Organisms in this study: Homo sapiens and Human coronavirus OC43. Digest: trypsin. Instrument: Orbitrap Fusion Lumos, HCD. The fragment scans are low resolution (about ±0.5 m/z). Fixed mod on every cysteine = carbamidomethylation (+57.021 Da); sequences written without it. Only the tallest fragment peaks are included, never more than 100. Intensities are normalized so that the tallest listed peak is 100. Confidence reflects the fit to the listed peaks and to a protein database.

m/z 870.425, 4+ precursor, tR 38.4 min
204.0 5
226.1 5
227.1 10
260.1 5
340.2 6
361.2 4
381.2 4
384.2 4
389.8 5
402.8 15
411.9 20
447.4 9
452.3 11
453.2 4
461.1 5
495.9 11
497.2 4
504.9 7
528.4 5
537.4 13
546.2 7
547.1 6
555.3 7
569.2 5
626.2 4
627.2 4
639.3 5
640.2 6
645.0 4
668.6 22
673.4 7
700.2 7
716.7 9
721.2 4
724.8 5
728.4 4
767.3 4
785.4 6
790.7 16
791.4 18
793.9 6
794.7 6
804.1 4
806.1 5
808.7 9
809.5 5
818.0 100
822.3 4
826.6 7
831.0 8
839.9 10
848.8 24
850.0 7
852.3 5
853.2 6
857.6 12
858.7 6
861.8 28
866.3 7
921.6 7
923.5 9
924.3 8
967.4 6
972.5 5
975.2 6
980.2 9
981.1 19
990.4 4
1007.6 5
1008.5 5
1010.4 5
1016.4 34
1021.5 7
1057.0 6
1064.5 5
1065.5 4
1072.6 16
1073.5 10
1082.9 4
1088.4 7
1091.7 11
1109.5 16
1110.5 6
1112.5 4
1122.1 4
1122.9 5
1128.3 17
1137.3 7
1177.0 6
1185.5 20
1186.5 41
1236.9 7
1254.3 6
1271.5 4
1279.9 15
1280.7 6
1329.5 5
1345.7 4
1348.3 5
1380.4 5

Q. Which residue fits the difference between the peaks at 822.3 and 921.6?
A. Spacing 99.3 -> valine (V), residue mass 99.1.

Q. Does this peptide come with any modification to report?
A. No modifications to list.

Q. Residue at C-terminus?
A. Lysine, i.e. K.

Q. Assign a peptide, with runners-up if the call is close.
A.
1. PGASAISHTVSTPELANMQLQGSHNYSTAHMLK - 99%

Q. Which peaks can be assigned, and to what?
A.
1016.4  y18^2
668.6  b14^2
1185.5  y21^2
411.9  b9^2
1109.5  b12
1072.6  y19^2
1279.9  y23^2
923.5  y16^2
921.6  b10
1110.5  b12 iso1
260.1  y2
528.4  y4
1064.5  y9
226.1  b3
497.2  b6
1345.7  y12
1065.5  y9 iso1
384.2  b5
822.3  b9

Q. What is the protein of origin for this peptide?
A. Tyrosine-protein phosphatase non-receptor type 14 (PTPN14, Q15678, Homo sapiens), residues 528 to 560.

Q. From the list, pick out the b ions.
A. b3, b5, b6, b9, b10, b12 and b14.